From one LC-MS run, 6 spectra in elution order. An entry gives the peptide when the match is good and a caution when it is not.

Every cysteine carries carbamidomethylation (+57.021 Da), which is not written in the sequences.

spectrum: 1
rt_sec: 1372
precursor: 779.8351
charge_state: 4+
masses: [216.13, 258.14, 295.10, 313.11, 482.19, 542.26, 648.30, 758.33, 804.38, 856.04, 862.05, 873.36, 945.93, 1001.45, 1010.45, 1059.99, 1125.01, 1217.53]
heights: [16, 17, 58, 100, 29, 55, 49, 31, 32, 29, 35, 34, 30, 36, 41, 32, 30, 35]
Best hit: QSNAS[Phospho]SDVEVEEKETSVSKEDTDHEEK
Estimated probability: 0.40
Next best: QSNASS[Phospho]DVEVEEKETSVSKEDTDHEEK (0.35); QS[Phospho]NASSDVEVEEKETSVSKEDTDHEEK (0.10)
Interpreted peaks (first sequence):
216.13  int(SK)
258.14  y2-H2O
313.11  b3-NH3
542.26  y4
758.33  y6
873.36  y7
945.93  y16 2+
1001.45  y17-H2O 2+
1010.45  y17 2+
1059.99  y18 2+
1217.53  y10

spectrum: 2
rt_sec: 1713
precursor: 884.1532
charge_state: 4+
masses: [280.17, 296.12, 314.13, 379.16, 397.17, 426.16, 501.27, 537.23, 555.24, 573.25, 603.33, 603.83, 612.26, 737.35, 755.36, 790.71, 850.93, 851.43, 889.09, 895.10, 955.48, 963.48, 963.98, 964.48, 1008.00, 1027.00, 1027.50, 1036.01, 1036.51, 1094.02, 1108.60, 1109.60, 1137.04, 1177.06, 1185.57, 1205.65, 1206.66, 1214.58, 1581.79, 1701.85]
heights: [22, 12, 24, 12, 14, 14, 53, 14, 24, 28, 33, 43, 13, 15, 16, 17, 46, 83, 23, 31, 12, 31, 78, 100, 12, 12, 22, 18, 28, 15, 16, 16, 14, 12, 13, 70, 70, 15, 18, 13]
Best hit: SLPESTSAPASGPSDGS[Phospho]PQPCTHPPGPVKEPQEK
Estimated probability: 0.15
Next best: S[Phospho]LPESTSAPASGPSDGSPQPCTHPPGPVKEPQEK (0.15); SLPESTS[Phospho]APASGPSDGSPQPCTHPPGPVKEPQEK (0.10); SLPES[Phospho]TSAPASGPSDGSPQPCTHPPGPVKEPQEK (0.05); none of these (0.55)
Interpreted peaks (first sequence):
280.17  b3-H2O
296.12  int(PES-H2O)
314.13  int(PES)
501.27  y4
573.25  int(PESTSA)
603.33  y11 2+
603.83  y11 2+ iso1
755.36  b8-H2O
850.93  y15 2+
851.43  y15 2+ iso1
963.48  y17 2+
1108.60  y10
1109.60  y10 iso1
1205.65  y11
1206.66  y11 iso1

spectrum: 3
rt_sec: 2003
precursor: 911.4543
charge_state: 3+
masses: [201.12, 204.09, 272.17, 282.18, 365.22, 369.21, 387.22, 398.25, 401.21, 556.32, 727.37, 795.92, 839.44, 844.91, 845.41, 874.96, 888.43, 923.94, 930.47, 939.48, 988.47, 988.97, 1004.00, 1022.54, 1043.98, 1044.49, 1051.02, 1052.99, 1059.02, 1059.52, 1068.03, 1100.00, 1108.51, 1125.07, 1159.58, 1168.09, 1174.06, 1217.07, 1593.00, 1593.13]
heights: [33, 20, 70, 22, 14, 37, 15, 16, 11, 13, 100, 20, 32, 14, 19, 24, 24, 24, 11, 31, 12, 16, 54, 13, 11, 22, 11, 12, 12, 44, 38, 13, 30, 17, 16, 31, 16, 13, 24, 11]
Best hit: ISVSLQEEASGGSLAAPART[Phospho]PTQEPR
Estimated probability: 0.70
Next best: ISVSLQEEASGGS[Phospho]LAAPARTPTQEPR (0.15)
Interpreted peaks (first sequence):
201.12  b2
272.17  y2
282.18  b3-H2O
369.21  b4-H2O
387.22  b4
401.21  y3
727.37  y6
795.92  y16-H3PO4 2+
839.44  y17-H3PO4 2+
844.91  y16 2+
845.41  y16 2+ iso1
874.96  y18-H3PO4 2+
888.43  y17 2+
923.94  y18 2+
939.48  b9-H2O
988.47  y19 2+
988.97  y19 2+ iso1
1004.00  y20-H3PO4 2+
1043.98  y20-H2O 2+
1044.49  y20-H2O 2+ iso1
1052.99  y20 2+
1068.03  y21-H3PO4 2+
1108.51  y21-NH3 2+
1168.09  y23-H3PO4 2+
1217.07  y23 2+

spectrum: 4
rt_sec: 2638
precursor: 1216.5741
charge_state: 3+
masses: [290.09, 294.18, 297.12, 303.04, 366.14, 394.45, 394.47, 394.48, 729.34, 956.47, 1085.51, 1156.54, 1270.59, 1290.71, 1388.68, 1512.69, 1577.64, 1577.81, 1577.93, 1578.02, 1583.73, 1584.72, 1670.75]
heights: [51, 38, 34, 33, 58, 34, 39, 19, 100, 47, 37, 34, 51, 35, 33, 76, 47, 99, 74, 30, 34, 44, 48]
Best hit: VASDS[Phospho]PKPALTLQQGQEFSAGGQNAENLCQFFK
Estimated probability: 0.65
Next best: VAS[Phospho]DSPKPALTLQQGQEFSAGGQNAENLCQFFK (0.15); VASDSPKPALT[Phospho]LQQGQEFSAGGQNAENLCQFFK (0.10)
Interpreted peaks (first sequence):
294.18  y2
729.34  y5
956.47  y7
1085.51  y8
1156.54  y9
1270.59  y10
1290.71  b13-H3PO4
1388.68  b13
1512.69  y13
1583.73  y14
1584.72  y14 iso1
1670.75  y15

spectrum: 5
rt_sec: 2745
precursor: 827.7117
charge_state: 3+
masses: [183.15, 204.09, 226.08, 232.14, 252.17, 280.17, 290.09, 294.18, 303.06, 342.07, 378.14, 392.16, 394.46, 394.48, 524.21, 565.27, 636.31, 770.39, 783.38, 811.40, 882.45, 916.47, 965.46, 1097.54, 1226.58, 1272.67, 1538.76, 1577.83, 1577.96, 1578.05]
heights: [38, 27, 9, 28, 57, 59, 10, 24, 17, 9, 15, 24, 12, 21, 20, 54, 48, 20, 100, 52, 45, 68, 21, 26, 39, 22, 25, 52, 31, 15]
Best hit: SSS[Phospho]PIPLT[Phospho]PSKEGSAVFAGFEGR
Estimated probability: 0.60
Next best: SS[Phospho]SPIPLT[Phospho]PSKEGSAVFAGFEGR (0.15); S[Phospho]SSPIPLT[Phospho]PSKEGSAVFAGFEGR (0.15)
Interpreted peaks (first sequence):
232.14  y2
342.07  b3
378.14  int(S[Phospho]PI)
392.16  int(PLT[Phospho])
565.27  y5
636.31  y6
783.38  y7
811.40  y16-H3PO4 2+
882.45  y8
916.47  y18-H3PO4 2+
965.46  y18 2+
1097.54  y11
1226.58  y12
1538.76  y15

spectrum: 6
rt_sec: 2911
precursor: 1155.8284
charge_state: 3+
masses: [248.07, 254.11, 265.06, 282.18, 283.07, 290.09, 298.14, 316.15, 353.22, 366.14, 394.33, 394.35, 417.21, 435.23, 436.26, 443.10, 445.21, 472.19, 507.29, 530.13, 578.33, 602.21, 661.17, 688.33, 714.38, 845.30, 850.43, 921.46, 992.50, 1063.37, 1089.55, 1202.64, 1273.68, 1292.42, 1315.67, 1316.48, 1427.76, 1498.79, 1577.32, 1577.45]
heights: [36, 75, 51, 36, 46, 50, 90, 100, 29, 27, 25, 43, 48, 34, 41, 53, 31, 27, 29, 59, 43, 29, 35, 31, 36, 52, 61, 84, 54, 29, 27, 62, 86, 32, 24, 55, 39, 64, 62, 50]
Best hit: VDTFPQPLAAPQCHTLLAPEMEDNEMSCS[Phospho]P
Estimated probability: 0.55
Next best: none of these (0.45)
Interpreted peaks:
265.06  y2-H2O
282.18  int(PLA)
283.07  y2
298.14  b3-H2O
316.15  b3
353.22  int(PLAA)
436.26  int(PQPL)
443.10  y3
445.21  b4-H2O
507.29  int(PQPLA)
530.13  y4
578.33  int(PQPLAA)
602.21  int(PEMED)
661.17  y5
688.33  b6

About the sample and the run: Biological source: Homo sapiens. Recorded for this sample: strain: U2OS; material: cells; genotype: stable HA-RelA expression; treatment: etoposide; dose: 50 µM; time: 120 min; medium: DMEM with 10% FBS; extract: anti-HA RelA immunoprecipitation, TiO2 phosphopeptide enrichment. The peptides come from proteins digested with trypsin. Spectra from Q Exactive HF, fragmentation method HCD.